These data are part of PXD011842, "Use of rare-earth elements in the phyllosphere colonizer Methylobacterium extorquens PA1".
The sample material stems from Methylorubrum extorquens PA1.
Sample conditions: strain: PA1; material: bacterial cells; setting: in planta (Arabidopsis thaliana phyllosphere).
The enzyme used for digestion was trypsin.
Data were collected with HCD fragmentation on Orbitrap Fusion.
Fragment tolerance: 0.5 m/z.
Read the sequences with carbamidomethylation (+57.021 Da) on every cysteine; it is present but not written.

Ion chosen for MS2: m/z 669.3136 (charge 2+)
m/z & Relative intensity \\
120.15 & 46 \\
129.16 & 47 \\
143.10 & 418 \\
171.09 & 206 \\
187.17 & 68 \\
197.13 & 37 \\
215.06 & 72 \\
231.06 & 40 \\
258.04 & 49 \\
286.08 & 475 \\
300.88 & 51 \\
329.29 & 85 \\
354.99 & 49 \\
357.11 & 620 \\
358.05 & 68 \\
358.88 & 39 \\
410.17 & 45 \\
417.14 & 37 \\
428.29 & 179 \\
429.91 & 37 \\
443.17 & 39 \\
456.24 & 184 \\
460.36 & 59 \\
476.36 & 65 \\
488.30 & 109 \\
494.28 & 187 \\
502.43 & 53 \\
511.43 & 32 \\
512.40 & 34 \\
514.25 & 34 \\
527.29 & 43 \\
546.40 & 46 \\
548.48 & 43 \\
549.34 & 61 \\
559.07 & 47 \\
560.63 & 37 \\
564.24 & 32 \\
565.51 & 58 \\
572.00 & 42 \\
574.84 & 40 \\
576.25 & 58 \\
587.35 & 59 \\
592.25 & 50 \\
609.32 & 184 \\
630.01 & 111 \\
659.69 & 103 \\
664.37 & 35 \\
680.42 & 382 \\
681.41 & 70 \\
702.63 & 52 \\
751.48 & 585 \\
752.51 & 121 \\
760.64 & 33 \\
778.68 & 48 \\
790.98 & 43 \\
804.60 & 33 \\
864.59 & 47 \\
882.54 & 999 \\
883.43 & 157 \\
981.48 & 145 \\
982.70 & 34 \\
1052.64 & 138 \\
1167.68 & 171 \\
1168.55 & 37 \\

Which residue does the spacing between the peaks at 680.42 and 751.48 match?
With a residue mass of 71.04, alanine (A) matches the gap of 71.06.

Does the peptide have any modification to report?
No reportable modification.

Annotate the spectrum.
143.10 a2
171.09 b2
286.08 b3
329.29 a4
357.11 b4
358.05 b4 isotope
428.29 a5
456.24 b5
476.36 y4-H2O
494.28 y4
587.35 b6
592.25 y5-NH3
609.32 y5
680.42 y6
681.41 y6 isotope
751.48 y7
752.51 y7 isotope
882.54 y8
883.43 y8 isotope
981.48 y9
1052.64 y10
1167.68 y11
1168.55 y11 isotope

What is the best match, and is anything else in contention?
1) AVDAVMAADSTMR (0.99)

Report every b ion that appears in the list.
b2, b3, b4, b5 and b6.

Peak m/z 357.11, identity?
For m/z 357.11, the assignment is b4: the first 4 residues (AVDA), charge 1+.